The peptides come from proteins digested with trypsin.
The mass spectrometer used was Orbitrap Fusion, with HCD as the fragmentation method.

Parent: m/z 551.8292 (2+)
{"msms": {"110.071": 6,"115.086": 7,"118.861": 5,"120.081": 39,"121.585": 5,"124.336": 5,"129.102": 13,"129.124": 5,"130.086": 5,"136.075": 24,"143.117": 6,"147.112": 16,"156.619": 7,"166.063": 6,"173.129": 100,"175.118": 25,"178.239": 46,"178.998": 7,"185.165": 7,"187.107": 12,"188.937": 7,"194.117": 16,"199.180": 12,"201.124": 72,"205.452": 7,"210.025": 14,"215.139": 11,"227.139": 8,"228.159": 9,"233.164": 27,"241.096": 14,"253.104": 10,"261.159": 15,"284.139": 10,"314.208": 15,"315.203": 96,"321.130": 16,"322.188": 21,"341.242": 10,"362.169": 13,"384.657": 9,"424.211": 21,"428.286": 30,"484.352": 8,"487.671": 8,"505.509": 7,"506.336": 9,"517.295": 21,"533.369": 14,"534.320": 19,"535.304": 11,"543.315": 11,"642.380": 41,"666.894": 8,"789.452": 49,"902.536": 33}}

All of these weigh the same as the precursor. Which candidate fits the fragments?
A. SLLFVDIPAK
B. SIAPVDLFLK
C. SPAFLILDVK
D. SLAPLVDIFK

Candidate A, SLLFVDIPAK.

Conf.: 99%
Fragment assignments:
  120.081 immonium F
  129.102 y1-H2O
  130.086 y1-NH3
  147.112 y1
  173.129 a2
  201.124 b2
  233.164 int(LF-CO)
  261.159 int(LF)
  314.208 b3
  315.203 y3
  362.169 int(FVD)
  428.286 y4
  543.315 y5
  642.380 y6
  789.452 y7
  902.536 y8